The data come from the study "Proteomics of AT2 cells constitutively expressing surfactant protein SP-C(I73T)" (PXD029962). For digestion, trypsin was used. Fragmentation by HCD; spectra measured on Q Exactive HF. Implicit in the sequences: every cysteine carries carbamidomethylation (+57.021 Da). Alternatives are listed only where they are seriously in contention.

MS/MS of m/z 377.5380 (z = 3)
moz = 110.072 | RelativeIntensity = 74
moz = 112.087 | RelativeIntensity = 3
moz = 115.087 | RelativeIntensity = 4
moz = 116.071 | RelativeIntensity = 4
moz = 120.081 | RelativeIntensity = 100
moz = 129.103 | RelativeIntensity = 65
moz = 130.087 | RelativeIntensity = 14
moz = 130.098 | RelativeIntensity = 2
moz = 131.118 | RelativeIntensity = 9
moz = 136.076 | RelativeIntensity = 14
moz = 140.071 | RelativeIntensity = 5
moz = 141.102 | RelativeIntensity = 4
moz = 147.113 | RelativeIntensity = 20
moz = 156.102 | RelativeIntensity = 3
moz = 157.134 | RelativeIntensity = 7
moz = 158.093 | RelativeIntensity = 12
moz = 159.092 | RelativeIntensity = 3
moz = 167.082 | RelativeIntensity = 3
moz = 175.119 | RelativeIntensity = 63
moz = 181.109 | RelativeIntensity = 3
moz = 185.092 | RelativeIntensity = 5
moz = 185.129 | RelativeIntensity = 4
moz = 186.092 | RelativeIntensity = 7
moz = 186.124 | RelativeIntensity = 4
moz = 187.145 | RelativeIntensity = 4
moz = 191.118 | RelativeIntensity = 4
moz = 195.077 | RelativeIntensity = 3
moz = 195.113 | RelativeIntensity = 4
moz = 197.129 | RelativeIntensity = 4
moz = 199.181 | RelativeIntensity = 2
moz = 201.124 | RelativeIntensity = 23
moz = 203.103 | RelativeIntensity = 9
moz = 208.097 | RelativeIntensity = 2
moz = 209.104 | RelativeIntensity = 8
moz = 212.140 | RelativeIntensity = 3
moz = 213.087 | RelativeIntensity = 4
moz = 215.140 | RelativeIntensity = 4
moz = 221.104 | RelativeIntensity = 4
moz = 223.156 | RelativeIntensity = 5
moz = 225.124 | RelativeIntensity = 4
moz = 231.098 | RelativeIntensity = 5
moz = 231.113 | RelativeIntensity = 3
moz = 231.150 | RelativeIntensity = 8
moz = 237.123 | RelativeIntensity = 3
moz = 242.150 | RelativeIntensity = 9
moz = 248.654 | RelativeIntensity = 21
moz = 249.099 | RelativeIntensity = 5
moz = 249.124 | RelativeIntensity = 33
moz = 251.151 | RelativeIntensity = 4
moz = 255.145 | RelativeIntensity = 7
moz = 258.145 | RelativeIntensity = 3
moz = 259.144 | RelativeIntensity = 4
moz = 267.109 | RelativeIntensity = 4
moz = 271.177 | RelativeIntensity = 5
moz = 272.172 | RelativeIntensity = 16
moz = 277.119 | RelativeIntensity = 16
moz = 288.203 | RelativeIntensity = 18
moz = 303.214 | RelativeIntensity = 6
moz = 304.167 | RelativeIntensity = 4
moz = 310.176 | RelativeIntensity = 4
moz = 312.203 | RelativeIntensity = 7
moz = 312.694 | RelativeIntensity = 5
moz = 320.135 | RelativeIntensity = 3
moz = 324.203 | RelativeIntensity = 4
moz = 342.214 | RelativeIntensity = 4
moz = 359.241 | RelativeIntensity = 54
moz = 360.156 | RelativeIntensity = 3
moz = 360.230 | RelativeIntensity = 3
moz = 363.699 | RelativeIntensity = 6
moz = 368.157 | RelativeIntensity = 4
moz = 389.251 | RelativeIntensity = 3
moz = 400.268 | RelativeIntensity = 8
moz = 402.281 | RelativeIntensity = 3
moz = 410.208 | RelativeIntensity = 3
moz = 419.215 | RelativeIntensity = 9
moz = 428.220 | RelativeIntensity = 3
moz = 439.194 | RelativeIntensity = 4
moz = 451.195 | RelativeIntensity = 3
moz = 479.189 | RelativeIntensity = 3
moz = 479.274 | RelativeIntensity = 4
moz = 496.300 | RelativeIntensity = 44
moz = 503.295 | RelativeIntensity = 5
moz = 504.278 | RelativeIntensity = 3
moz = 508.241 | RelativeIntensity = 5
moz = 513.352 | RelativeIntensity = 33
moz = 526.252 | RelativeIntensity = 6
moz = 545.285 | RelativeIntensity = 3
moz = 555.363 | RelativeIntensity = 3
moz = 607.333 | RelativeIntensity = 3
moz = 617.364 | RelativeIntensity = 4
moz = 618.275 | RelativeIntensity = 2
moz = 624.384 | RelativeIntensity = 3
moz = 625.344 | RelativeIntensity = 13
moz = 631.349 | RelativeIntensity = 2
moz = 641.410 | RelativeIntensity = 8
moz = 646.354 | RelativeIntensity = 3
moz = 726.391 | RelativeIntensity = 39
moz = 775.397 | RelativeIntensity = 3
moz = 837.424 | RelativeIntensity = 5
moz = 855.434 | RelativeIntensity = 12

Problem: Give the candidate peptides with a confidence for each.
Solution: KFETEHALR
Chance of being right: 99%
Runners-up: none close

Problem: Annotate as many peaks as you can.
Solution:
110.072 → immonium H
112.087 → immonium R-NH3
120.081 → immonium F
157.134 → internal AL-CO
158.093 → y1-NH3
175.119 → y1
181.109 → internal HA-CO
185.129 → internal AL
203.103 → internal ET-CO
209.104 → internal HA
213.087 → internal ET-H2O
231.098 → internal ET
248.654 → y4^2+
249.099 → internal EH-H2O
249.124 → internal FE-CO
259.144 → b2-NH3
267.109 → internal EH
271.177 → y2-NH3
277.119 → internal FE
288.203 → y2
304.167 → y5-H2O^2+
342.214 → y3-NH3
359.241 → y3
363.699 → y6^2+
368.157 → internal TEH
419.215 → y7-H2O^2+
428.220 → y7^2+
439.194 → internal TEHA
479.274 → y4-NH3
496.300 → y4
607.333 → y5-H2O
618.275 → b5-NH3
625.344 → y5
726.391 → y6
837.424 → y7-H2O
855.434 → y7